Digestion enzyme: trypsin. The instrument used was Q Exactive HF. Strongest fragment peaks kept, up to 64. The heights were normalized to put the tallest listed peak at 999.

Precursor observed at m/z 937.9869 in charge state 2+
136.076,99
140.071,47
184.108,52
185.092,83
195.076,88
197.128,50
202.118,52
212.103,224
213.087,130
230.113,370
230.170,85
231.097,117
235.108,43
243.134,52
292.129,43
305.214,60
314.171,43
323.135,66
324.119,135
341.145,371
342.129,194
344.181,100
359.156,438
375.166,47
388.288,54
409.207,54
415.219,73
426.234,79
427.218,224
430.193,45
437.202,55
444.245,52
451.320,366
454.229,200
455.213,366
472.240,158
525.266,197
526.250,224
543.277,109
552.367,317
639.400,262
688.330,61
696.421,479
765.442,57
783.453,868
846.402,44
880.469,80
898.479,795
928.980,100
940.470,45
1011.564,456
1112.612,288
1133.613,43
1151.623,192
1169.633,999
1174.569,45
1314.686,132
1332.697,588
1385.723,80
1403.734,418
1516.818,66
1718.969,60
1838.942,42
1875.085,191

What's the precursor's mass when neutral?
Subtract 1.00728 from the m/z and multiply the result by 2: 1873.959 Da.

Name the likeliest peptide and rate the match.
1) QTEIAYGTLDSGSTK[TMTpro]	99%

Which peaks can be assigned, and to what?
imm Y: 136.076
a2: 202.118
b2-18: 212.103
b2-17: 213.087
b2: 230.113
internal TE: 231.097
internal AY: 235.108
internal EI: 243.134
internal AYG: 292.129
cleaved tag: 305.214
internal EIA: 314.171
b3-18: 341.145
b3-17: 342.129
internal TEI: 344.181
b3: 359.156
internal TEIA: 415.219
a4: 444.245
y1: 451.320
b4-18: 454.229
b4-17: 455.213
b4: 472.240
b5-18: 525.266
b5-17: 526.250
b5: 543.277
y2: 552.367
y3: 639.400
b6-18: 688.330
y4: 696.421
y5-18: 765.442
y5: 783.453
b8-18: 846.402
y6-18: 880.469
y6: 898.479
parent-18^2+: 928.980
y7: 1011.564
y8: 1112.612
y9-18: 1151.623
y9: 1169.633
y10-18: 1314.686
y10: 1332.697
y11-18: 1385.723
y11: 1403.734
y12: 1516.818